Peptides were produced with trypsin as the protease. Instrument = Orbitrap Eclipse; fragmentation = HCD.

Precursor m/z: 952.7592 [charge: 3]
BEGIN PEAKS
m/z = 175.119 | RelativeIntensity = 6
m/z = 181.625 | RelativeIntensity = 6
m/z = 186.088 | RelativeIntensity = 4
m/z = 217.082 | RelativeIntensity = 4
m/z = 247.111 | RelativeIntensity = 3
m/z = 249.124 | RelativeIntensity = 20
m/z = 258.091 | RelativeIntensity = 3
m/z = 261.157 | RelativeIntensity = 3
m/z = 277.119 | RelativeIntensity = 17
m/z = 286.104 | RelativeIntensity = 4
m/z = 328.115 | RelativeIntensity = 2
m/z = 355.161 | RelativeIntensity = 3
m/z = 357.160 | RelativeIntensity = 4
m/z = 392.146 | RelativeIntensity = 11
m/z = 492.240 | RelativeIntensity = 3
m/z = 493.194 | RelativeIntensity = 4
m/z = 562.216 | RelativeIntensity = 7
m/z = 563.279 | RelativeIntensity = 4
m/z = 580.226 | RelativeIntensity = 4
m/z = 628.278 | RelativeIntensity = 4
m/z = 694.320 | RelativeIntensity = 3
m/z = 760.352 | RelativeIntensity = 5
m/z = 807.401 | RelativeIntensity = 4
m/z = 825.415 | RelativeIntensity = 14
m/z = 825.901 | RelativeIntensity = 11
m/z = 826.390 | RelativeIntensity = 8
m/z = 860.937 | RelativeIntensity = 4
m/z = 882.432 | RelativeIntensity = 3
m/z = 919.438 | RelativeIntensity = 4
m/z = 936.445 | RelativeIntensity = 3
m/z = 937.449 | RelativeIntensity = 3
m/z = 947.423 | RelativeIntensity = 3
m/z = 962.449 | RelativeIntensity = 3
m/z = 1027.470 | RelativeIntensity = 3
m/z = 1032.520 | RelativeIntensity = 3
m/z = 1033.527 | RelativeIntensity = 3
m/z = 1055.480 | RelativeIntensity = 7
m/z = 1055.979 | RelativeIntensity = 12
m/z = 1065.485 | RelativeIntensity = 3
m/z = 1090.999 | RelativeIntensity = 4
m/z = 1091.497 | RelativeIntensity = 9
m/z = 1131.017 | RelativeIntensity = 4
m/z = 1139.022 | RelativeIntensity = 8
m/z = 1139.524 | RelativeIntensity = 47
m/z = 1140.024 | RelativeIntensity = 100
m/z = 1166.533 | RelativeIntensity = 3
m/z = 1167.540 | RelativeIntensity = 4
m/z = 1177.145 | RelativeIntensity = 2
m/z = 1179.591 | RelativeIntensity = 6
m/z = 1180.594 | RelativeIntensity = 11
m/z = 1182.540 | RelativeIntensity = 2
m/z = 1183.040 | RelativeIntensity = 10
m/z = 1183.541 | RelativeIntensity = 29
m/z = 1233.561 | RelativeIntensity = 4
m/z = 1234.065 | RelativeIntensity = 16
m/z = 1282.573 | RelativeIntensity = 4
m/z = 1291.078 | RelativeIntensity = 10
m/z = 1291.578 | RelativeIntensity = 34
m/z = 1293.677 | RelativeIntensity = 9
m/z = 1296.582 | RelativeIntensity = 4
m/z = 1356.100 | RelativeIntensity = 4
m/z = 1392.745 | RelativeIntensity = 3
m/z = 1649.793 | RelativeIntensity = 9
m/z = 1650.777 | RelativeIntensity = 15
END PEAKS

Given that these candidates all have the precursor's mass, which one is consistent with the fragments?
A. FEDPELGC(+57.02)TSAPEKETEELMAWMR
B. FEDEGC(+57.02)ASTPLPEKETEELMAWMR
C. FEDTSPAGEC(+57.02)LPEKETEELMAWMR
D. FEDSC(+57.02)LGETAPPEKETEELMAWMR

C: FEDTSPAGEC(+57.02)LPEKETEELMAWMR. Matched b and y ions: 11 for A, 12 for B, 14 for C and 11 for D.

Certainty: 99%
Annotation: y1 175.119, y3 492.240, y4 563.279, y5 694.320, y6 807.401, y7 936.445, y8 1065.485, y9 1166.533, y19²⁺ 1139.022, y20²⁺ 1182.540, b2 277.119, b3 392.146, b4 493.194, b5 580.226, b5-H2O 562.216, a2 249.124, y9 M+1 1167.540
Likely co-fragmented peptide: ANAPC(+57.02)VIFIDELDSVGGK, charge 2, m/z 952.98; its peaks: b2 186.088, y3 261.157, y9 919.438, y10 1032.520, y11 1179.591